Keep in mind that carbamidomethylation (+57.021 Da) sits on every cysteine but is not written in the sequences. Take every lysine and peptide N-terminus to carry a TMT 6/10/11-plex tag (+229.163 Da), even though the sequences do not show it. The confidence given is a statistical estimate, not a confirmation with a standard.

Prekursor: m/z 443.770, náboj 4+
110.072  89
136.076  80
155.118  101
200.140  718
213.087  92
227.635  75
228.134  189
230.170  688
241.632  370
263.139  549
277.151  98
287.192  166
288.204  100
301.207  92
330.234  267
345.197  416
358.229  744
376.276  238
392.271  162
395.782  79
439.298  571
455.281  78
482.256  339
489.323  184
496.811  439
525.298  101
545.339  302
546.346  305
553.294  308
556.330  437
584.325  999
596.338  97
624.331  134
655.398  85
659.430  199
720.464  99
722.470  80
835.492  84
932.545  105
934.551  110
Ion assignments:
* 230.170 = tag ion
* 287.192 = b_1
* 330.234 = a_2
* 358.229 = b_2
* 376.276 = y_1
* 395.782 = y_3^2+
* 439.298 = y_4^2+
* 455.281 = b_3
* 496.811 = y_5^2+
* 545.339 = y_6^2+
* 556.330 = a_4
* 584.325 = b_4
Candidate sequences: {"GAPEVPDSGKK": "firm"}
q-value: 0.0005
From protein: Triadin (Trdn, E9Q9K5)
Species: Mus musculus
Measured neutral mass: 1771.051 Da

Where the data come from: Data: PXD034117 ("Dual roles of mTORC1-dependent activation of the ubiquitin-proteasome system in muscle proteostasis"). Taxon: Mus musculus. Conditions of this sample: material: skeletal muscle. The digestion used trypsin. The mass spectrometer was Q Exactive HF.